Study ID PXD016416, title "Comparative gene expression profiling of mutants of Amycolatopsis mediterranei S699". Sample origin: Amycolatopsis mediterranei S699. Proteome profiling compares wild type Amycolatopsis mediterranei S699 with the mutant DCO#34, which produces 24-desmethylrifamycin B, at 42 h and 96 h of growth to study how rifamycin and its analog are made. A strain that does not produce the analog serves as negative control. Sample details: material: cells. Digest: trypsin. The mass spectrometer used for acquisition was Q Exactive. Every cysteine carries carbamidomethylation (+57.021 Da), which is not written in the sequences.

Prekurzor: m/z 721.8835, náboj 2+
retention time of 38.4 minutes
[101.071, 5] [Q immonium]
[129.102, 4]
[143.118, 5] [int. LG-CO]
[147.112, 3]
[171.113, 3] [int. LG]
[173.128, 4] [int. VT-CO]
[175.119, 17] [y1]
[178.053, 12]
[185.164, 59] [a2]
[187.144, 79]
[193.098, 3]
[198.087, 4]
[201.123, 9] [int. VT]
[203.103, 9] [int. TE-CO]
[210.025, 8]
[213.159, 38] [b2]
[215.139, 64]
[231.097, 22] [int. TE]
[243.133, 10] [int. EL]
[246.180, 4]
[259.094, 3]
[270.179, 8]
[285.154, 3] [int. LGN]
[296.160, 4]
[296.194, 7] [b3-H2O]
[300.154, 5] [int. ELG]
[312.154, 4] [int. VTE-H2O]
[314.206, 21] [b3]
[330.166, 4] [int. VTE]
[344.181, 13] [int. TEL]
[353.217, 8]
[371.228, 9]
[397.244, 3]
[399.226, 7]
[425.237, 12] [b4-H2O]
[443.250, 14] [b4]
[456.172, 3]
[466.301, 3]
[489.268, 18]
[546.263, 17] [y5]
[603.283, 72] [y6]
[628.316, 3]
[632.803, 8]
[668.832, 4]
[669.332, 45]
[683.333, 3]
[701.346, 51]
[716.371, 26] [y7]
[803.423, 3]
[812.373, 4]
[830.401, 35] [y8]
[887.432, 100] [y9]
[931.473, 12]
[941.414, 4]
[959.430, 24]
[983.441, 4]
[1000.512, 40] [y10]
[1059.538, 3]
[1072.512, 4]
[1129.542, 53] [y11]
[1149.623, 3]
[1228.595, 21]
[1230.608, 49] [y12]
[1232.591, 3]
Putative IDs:
1. IVTELGNLGGGQER (confidence 99%)
PTMs: none
Share of listed intensity explained: 59%
Cleavages seen: 9 of 13
Source protein: Glycerol kinase (glpK, A0A9R0U6E9)
Residues: 110-123
Neutral mass: 1441.752 Da
Order taken from the database: I1-V2, G10-E13
Looks chimeric with: TIVGLEEPDGGEVK [z=2] - 147.112 y1; 215.139 b2; 246.180 y2; 371.228 b4; 489.268 y5; 701.346 y7; 959.430 y9; 1072.512 y10; 1228.595 y12